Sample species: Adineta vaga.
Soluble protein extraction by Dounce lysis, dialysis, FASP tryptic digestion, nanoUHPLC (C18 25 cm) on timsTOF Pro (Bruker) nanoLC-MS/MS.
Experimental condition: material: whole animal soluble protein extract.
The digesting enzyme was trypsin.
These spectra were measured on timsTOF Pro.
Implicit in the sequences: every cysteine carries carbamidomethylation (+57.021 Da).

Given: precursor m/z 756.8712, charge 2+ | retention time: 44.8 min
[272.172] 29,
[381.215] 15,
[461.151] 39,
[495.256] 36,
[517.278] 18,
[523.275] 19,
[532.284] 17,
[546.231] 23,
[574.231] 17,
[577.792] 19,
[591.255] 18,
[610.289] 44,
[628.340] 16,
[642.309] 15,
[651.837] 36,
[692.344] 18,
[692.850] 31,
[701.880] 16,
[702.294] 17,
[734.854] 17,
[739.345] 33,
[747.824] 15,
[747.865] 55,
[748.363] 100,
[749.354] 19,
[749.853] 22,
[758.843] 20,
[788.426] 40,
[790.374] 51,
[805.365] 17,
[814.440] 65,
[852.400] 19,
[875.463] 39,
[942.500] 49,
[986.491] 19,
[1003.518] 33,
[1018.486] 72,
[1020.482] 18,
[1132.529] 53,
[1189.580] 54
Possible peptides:
1. ERFVEELDNYAK (prob. 99%)
Molecular formula: C67H101N17O23
Calculated monoisotopic mass: 1511.7256 Da
Intensity explained: 41%
Bonds covered: 7 of 11
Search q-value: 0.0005
Peak annotations: {"381.215": "y3", "495.256": "y4", "610.289": "y5", "852.400": "y7", "692.344": "y11++", "532.284": "b4", "790.374": "b6", "1018.486": "b8", "1132.529": "b9", "747.865": "parent-H2O++", "748.363": "parent-NH3++", "692.850": "y11++ M+1"}